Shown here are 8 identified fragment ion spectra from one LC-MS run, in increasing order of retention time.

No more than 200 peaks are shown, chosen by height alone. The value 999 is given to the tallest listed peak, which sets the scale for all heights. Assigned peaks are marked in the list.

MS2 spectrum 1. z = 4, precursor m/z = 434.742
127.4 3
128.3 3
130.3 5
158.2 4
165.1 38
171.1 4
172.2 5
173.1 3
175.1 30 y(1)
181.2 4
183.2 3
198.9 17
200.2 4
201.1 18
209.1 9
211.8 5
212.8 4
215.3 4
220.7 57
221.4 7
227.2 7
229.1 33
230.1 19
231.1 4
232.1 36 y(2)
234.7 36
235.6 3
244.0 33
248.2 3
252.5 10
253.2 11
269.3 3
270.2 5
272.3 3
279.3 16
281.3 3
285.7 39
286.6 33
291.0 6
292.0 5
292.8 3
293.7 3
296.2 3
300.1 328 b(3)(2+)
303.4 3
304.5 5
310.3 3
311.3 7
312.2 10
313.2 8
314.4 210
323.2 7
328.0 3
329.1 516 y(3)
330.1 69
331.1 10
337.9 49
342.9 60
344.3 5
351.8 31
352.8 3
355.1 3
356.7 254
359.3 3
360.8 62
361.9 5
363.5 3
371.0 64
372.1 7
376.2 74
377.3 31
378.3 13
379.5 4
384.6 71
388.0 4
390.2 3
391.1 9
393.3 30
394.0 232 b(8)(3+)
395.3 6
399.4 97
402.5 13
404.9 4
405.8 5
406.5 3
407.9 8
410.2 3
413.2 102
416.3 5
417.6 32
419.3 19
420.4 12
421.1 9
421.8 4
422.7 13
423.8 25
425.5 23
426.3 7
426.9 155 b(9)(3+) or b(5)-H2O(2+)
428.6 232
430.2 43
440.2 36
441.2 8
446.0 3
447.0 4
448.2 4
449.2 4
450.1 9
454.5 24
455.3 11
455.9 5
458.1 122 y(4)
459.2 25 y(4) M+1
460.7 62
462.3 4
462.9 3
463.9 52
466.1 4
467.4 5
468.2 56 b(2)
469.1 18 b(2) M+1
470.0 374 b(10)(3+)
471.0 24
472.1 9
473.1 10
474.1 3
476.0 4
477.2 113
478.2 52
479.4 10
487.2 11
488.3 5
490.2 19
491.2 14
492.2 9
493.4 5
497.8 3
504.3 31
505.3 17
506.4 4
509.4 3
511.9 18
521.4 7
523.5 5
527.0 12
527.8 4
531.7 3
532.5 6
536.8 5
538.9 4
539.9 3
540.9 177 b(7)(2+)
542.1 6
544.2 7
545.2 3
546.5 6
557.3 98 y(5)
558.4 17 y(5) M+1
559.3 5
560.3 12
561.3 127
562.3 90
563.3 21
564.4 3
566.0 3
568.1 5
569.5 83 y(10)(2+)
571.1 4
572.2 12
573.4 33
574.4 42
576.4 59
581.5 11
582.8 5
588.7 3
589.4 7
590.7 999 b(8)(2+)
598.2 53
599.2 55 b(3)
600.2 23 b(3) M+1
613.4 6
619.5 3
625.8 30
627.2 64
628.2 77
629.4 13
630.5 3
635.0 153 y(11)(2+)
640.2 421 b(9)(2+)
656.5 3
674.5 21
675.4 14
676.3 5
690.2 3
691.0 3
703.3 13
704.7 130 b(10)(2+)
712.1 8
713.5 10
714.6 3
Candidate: [+229.1629]-THMDRPLVVEPGR
P(correct): 99%
Other candidates: none close
Modified residues: a TMT 6/10/11-plex tag on the N-terminus | Precursor neutral mass: 1734.939 Da | Order not shown by the fragments: T1-H2, D4-L7

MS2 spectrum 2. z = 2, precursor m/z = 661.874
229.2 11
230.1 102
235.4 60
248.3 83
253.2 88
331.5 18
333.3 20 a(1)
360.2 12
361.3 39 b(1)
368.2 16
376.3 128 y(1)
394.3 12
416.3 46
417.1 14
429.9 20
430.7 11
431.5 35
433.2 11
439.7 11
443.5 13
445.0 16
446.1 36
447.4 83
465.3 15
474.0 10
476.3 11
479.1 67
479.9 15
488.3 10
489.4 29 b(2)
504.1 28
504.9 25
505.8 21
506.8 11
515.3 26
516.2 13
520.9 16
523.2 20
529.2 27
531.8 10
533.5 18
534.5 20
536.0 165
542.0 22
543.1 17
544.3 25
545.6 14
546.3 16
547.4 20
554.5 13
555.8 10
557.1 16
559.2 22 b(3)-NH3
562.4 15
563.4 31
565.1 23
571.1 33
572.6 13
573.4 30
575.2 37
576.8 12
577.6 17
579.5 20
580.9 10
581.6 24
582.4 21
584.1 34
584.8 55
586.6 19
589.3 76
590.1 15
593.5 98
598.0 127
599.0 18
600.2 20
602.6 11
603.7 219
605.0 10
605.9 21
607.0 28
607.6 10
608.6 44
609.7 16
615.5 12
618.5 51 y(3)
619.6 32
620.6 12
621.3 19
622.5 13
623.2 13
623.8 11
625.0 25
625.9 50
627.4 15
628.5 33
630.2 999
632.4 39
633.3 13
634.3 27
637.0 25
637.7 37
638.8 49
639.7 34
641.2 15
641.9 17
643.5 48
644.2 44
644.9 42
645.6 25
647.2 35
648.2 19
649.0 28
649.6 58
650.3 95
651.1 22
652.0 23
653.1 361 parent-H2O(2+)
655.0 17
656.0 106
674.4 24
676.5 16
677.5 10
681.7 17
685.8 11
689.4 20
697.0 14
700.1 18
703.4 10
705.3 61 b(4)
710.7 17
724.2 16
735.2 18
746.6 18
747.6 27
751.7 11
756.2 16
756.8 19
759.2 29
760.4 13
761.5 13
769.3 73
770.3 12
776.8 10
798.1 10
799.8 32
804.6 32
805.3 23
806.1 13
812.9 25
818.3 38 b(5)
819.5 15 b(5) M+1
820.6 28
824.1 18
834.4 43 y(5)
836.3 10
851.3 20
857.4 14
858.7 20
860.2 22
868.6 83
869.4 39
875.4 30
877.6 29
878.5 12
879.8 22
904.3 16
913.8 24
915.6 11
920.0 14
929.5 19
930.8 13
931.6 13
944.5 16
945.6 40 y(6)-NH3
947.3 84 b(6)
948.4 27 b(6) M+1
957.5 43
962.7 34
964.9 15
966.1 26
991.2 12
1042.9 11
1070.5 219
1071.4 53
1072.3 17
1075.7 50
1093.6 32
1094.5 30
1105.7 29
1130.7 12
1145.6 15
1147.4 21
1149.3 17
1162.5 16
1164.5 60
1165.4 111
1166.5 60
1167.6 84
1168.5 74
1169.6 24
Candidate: [+229.1629]-MQSEIEK[+229.1629]
P(correct): 90%
Other candidates: none close
Modified residues: a TMT 6/10/11-plex tag on the N-terminus and a TMT 6/10/11-plex tag on K7 | Precursor neutral mass: 1321.733 Da | Order not shown by the fragments: S3-E4

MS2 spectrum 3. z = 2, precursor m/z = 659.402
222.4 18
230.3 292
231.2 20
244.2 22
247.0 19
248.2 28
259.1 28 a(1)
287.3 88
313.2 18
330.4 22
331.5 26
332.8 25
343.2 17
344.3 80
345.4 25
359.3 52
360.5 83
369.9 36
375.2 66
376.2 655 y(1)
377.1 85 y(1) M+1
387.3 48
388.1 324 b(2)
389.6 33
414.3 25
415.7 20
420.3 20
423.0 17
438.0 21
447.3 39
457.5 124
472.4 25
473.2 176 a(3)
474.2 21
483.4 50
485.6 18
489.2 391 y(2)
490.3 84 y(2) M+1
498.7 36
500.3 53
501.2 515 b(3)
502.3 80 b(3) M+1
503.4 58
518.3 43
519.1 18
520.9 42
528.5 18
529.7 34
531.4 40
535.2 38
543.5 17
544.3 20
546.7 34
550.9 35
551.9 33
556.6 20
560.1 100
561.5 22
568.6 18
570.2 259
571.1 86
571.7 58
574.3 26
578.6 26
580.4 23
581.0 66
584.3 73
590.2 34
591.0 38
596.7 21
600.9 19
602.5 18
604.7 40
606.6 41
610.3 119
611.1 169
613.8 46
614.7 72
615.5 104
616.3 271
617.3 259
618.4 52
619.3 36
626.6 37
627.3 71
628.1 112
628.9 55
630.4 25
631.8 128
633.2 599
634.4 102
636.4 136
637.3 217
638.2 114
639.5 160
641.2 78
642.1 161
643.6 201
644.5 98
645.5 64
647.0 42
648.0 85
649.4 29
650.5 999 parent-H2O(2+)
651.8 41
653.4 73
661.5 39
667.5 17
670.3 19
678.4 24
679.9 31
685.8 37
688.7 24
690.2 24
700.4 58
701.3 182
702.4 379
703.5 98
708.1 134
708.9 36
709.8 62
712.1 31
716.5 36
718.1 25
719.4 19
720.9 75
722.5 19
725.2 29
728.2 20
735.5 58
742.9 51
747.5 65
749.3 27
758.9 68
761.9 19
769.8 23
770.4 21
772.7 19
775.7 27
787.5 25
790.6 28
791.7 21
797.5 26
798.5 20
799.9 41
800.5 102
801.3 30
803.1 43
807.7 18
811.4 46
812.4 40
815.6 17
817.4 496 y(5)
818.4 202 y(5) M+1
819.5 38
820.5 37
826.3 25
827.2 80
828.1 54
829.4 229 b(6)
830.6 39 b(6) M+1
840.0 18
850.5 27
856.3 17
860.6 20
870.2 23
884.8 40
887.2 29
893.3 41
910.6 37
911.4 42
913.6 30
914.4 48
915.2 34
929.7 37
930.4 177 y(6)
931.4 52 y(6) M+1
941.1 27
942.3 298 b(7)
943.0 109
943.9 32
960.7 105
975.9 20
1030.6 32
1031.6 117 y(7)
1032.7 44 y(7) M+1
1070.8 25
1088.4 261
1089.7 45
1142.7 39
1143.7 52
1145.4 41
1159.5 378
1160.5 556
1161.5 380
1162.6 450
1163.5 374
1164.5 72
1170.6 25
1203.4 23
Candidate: [+229.1629]-GTLC[+57.0215]PALK[+229.1629]
P(correct): 90%
Other candidates: none close
Modified residues: a TMT 6/10/11-plex tag on the N-terminus, carbamidomethylation on C4 and a TMT 6/10/11-plex tag on K8 | Precursor neutral mass: 1316.789 Da | Order not shown by the fragments: C4-A6

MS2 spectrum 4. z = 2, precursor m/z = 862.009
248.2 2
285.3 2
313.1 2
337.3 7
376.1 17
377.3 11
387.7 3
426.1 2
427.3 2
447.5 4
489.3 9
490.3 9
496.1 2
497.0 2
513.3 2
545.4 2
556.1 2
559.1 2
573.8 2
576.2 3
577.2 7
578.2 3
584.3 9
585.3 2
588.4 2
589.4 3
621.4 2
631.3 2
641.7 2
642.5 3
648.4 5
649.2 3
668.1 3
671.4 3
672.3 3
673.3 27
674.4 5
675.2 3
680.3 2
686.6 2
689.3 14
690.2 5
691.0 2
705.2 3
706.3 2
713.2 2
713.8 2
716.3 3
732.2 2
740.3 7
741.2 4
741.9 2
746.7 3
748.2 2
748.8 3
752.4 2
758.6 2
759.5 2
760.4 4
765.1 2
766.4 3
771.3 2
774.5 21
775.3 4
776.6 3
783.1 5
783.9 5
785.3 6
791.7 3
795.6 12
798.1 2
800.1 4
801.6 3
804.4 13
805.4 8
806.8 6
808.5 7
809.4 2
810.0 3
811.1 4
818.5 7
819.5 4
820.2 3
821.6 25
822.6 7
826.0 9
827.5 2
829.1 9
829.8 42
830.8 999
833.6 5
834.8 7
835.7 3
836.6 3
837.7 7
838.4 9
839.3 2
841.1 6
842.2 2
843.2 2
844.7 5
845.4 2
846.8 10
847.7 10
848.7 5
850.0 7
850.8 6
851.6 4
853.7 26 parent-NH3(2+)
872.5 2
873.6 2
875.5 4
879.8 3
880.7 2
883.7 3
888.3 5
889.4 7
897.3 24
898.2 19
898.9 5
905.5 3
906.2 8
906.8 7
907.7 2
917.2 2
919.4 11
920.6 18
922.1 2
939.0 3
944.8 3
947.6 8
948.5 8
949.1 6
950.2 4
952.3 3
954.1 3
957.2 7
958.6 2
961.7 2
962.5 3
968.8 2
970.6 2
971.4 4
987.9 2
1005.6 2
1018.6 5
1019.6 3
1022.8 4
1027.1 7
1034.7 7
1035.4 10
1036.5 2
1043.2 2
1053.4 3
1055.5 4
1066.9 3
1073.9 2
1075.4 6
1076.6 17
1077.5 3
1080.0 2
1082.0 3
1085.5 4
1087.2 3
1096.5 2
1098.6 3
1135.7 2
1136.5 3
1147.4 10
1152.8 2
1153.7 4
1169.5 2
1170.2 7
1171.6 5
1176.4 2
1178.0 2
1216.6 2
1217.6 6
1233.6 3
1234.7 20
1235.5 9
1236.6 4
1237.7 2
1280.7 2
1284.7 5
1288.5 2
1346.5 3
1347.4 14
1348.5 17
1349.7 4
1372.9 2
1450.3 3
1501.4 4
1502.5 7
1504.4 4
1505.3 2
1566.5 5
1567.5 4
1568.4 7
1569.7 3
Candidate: [+229.1629]-M[+15.9949]LSAGVTETVLK[+229.1629]
P(correct): 90%
Other candidates: none close
Modified residues: a TMT 6/10/11-plex tag on the N-terminus, oxidation on M1 and a TMT 6/10/11-plex tag on K12 | Precursor neutral mass: 1722.003 Da | Order not shown by the fragments: M1-K12

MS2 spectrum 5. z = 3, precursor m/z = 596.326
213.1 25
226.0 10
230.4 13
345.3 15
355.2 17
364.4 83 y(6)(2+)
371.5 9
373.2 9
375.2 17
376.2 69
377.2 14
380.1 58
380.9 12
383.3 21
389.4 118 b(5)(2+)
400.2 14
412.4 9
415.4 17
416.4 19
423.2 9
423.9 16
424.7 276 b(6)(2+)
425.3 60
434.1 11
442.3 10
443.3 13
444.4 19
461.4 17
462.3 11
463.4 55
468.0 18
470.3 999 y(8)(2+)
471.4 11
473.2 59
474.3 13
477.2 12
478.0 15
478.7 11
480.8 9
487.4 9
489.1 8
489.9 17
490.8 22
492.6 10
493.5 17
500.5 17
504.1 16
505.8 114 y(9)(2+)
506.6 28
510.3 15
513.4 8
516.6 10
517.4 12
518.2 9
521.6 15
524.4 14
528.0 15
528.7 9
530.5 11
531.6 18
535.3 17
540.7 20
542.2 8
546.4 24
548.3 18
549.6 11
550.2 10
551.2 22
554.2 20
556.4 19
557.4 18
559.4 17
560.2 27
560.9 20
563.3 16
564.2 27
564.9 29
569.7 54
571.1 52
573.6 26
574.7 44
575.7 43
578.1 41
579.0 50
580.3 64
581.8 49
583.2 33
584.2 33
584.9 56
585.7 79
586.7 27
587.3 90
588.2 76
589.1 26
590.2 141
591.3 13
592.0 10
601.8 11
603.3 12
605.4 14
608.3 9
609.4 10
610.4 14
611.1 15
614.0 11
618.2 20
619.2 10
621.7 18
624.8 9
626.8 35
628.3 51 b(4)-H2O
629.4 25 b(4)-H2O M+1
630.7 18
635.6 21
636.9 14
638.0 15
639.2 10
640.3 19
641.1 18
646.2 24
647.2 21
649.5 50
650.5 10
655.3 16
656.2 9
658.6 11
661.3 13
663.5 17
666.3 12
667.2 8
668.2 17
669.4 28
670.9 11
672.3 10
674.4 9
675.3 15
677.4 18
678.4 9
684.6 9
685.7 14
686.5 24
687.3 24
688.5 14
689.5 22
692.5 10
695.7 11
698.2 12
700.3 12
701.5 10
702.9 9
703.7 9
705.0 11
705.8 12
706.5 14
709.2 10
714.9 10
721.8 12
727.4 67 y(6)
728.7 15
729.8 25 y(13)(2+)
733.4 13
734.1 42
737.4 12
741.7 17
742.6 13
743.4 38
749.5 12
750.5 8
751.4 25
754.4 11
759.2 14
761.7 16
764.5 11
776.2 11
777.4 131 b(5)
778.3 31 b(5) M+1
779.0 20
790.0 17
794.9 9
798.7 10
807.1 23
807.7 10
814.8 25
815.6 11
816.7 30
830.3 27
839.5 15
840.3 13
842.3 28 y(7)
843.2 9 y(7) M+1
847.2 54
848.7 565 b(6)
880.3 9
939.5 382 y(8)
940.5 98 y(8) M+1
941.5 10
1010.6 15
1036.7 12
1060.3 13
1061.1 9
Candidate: [+229.1629]-VTESMAPDPLTLQR
P(correct): 99%
Other candidates: none close
Modified residues: a TMT 6/10/11-plex tag on the N-terminus | Precursor neutral mass: 1785.956 Da | Order not shown by the fragments: T2-M5, P9-R14

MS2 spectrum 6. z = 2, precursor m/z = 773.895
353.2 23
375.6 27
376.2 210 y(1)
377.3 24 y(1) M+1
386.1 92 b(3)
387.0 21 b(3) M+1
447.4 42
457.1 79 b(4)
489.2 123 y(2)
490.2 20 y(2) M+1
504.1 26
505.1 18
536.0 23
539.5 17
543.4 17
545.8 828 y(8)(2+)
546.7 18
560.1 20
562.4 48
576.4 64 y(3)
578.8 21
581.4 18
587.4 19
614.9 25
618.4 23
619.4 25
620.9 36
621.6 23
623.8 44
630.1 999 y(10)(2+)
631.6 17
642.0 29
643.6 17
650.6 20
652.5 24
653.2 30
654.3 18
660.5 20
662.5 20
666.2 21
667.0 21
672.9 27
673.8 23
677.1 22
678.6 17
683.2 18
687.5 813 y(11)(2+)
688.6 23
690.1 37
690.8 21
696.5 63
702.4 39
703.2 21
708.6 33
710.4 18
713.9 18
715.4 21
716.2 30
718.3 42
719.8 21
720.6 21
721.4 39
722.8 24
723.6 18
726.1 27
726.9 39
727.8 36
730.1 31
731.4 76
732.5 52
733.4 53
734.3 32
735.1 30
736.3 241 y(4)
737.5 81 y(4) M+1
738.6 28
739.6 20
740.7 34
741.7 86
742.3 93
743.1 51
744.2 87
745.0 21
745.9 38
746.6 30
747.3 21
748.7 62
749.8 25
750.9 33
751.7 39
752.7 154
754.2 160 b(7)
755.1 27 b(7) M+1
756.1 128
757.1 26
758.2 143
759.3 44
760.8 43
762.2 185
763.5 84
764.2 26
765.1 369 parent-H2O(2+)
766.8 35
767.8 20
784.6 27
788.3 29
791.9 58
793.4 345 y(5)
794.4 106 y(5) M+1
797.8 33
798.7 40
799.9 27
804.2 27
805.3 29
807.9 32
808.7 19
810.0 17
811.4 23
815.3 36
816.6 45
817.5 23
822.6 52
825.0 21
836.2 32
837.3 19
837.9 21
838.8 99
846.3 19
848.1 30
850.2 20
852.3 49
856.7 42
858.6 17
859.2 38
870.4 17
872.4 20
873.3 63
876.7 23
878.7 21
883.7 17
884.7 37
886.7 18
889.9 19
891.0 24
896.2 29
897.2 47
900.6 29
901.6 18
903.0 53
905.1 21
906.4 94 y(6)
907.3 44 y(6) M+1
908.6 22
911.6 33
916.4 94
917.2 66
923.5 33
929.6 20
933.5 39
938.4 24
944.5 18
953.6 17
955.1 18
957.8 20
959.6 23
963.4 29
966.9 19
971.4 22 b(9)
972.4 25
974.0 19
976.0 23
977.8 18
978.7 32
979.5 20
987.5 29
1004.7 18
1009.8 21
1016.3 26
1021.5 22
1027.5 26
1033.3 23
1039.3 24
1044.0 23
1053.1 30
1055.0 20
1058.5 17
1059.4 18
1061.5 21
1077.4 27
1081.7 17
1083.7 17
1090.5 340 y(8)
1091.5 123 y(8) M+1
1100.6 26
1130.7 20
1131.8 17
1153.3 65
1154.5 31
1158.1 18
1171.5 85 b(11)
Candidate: [+42.0106]-MDPAPSLGC[+57.0215]SLK[+229.1629]
P(correct): 99%
Other candidates: none close
Modified residues: acetylation on the N-terminus, carbamidomethylation on C9 and a TMT 6/10/11-plex tag on K12 | Precursor neutral mass: 1545.775 Da | Order not shown by the fragments: P5-S6

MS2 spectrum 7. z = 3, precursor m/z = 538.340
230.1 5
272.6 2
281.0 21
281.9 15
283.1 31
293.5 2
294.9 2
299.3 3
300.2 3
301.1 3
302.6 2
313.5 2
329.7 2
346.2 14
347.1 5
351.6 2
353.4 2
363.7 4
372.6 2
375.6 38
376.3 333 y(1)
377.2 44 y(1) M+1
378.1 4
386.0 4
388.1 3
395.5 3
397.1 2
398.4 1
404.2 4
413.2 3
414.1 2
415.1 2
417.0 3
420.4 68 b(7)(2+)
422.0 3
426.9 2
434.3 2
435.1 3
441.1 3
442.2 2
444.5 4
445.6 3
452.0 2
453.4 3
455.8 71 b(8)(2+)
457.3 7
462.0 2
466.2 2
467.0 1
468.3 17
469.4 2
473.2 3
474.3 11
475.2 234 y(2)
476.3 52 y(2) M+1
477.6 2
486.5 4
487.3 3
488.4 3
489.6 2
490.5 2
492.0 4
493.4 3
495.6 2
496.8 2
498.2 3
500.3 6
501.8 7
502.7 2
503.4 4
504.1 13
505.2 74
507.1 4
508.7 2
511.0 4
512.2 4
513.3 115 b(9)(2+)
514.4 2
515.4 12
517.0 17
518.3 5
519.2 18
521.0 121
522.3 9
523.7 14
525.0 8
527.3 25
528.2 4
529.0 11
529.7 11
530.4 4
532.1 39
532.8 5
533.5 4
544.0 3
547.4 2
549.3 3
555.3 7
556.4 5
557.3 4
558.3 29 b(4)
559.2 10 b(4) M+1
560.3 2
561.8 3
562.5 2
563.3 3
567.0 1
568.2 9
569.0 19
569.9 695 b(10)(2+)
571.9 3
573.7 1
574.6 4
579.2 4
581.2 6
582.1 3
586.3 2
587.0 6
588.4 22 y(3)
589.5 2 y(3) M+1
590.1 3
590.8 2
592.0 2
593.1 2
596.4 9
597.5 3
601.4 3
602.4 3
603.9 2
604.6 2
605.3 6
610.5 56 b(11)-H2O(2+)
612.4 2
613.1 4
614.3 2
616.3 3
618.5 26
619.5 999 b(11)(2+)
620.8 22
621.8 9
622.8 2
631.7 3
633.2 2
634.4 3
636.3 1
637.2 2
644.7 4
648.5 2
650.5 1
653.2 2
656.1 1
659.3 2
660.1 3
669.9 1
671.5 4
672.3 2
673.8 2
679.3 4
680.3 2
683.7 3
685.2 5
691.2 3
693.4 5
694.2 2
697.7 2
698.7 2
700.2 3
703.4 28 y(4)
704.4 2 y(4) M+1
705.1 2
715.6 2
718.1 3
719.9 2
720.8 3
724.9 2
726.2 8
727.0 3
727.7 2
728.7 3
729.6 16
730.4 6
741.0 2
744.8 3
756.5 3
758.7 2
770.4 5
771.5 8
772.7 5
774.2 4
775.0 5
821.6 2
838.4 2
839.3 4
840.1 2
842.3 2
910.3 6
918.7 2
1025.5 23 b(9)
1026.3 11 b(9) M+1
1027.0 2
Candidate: [+229.1629]-AASVPALADLVK[+229.1629]
P(correct): 90%
Other candidates: none close
Modified residues: a TMT 6/10/11-plex tag on the N-terminus and a TMT 6/10/11-plex tag on K12 | Precursor neutral mass: 1611.998 Da | Order not shown by the fragments: A1-V4, P5-L7

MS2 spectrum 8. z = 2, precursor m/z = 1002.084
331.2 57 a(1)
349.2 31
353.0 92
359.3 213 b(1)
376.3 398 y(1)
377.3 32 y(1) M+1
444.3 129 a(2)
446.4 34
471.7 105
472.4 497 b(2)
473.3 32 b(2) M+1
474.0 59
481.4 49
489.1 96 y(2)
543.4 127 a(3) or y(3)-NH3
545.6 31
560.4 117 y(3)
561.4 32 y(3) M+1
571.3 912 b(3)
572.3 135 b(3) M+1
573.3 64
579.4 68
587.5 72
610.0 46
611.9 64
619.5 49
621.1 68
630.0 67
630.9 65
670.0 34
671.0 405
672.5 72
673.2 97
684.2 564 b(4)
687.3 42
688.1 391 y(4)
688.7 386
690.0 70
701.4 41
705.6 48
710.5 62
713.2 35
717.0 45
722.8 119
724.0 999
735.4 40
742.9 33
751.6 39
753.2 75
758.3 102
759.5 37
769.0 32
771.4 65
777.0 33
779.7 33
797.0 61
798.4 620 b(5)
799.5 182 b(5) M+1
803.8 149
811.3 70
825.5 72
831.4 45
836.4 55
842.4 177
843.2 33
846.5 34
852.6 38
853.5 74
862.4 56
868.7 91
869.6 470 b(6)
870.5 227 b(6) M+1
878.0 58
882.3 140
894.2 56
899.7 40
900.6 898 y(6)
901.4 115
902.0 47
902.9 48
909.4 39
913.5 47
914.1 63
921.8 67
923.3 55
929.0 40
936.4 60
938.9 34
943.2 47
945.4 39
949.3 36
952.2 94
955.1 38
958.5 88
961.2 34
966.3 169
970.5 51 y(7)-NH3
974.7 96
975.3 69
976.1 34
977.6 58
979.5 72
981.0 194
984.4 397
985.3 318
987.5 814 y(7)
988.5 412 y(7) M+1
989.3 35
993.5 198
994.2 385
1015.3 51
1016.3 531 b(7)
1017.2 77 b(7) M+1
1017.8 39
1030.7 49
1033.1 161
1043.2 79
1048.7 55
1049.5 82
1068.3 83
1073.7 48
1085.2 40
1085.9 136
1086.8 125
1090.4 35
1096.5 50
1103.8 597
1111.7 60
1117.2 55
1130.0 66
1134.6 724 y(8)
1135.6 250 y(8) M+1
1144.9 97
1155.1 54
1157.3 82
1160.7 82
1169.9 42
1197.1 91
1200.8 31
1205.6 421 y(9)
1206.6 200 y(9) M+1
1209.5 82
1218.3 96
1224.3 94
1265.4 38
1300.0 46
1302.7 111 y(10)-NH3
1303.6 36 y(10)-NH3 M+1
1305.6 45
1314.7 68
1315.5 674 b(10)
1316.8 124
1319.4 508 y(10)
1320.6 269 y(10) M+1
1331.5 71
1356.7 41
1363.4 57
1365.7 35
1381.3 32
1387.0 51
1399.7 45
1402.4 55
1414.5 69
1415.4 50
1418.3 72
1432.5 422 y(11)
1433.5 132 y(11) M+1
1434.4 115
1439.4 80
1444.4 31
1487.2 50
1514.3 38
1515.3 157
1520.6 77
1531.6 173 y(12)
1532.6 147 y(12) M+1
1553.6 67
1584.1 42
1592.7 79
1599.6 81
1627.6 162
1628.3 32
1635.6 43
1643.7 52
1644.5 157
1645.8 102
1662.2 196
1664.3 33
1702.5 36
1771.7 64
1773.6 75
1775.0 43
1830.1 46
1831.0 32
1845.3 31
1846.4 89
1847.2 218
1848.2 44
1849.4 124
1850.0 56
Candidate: [+229.1629]-ELVINAFSPDQALK[+229.1629]
P(correct): 99%
Other candidates: none close
Modified residues: a TMT 6/10/11-plex tag on the N-terminus and a TMT 6/10/11-plex tag on K14 | Precursor neutral mass: 2002.153 Da | Order not shown by the fragments: P9-D10

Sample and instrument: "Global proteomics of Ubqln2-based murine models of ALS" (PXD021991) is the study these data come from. The study's record names Homo sapiens and Mus musculus. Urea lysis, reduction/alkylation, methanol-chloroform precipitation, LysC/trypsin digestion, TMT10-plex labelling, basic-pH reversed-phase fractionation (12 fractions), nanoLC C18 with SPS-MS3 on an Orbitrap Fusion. Experimental condition: material: hippocampus; tmt channels: Ubqln2 knockout and wild type littermates mixed; method: TMT10-plex SPS-MS3, Orbitrap Fusion; fraction: 2. The peptides come from proteins digested with trypsin. Peptides were fragmented with CID. Fragments were measured at unit resolution, so match them within 0.5 m/z.